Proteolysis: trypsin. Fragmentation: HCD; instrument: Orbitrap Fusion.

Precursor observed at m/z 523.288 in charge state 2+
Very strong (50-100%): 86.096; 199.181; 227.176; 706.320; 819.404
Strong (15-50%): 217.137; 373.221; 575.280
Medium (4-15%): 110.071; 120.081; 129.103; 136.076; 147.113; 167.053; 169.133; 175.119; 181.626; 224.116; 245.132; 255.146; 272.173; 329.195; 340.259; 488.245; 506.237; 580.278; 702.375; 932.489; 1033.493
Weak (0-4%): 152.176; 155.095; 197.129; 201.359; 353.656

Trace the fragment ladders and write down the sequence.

A precursor at m/z 523.288 with charge 2+ means a neutral mass of 1044.561 Da.

Take water plus a proton (19.018) as the start and read the y series from the C-terminus:
y1 175.119: +156.101 = R
y2 272.173: +97.054 = P
y3 373.221: +101.048 = T
y4 488.245: +115.024 = D
y5 575.280: +87.035 = S
y6 706.320: +131.040 = M
y7 819.404: +113.084 = L/I
y8 932.489: +113.085 = L/I
What is left from the last y ion to MH+: 113.08 = L/I

From the N-terminus, the b series, with one proton (1.007) as its origin:
b2 227.176: +226.169 = perhaps L/I + L/I
b3 340.259: +113.083 = L/I

The matching peptide is LLLMSDTPR; 1044.564 Da is its calculated mass. The masses do not tell L from I, so that choice is not read from the ladders.

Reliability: 99%
Fragment matches: 86.096 is imm. L/I | 175.119 is y1 | 199.181 is a2 | 217.137 is internal LM-CO | 227.176 is b2 | 245.132 is internal LM | 255.146 is y2-NH3 | 272.173 is y2 | 340.259 is b3 | 373.221 is y3 | 488.245 is y4 | 575.280 is y5 | 706.320 is y6 | 819.404 is y7 | 932.489 is y8